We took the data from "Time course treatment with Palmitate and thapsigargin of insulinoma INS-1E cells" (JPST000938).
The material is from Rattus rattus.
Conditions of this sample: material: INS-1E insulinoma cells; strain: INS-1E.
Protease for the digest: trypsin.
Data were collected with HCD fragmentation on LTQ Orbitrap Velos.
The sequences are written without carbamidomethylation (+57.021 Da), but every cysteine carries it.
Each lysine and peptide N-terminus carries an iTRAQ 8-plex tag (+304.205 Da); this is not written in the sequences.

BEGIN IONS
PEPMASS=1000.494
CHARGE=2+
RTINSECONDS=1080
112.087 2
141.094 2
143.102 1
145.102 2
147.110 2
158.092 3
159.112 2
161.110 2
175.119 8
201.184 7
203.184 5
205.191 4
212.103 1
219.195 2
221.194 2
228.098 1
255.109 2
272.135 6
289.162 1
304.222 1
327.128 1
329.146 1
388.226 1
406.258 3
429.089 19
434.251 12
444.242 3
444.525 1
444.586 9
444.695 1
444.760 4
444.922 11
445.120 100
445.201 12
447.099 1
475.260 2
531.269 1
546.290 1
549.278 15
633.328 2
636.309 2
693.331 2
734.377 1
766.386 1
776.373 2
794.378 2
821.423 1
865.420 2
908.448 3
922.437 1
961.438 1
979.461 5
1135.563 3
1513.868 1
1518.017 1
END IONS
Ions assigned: {"112.09": "R-NH3 immonium", "158.09": "y1-NH3", "175.12": "y1", "272.14": "y2-NH3", "289.16": "y2", "388.23": "y3", "406.26": "a1", "434.25": "b1", "475.26": "y4", "531.27": "b2-H2O", "546.29": "y5", "549.28": "b2", "633.33": "y6", "636.31": "b3", "693.33": "b4", "734.38": "y7", "766.39": "a5", "776.37": "b5-H2O", "794.38": "b5", "865.42": "b6", "908.45": "y9", "922.44": "b7", "961.44": "b8-H2O", "979.46": "b8", "1135.56": "y12"}
Peptide: EDSGTAGGISSTSASVNR
P(correct): 99%
Chemical formula: C72[13C]7H134N25[15N]O34
Calculated monoisotopic mass: 1998.9761 Da
Share of listed intensity explained: 29%
Bond coverage: 16 of 17
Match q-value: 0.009
From protein: E3 ubiquitin-protein ligase UBR4 (Ubr4, Q2TL32)
Residues: 3788-3805
Peptide ends: one end was not made by the enzyme
Stretches of unproven order: none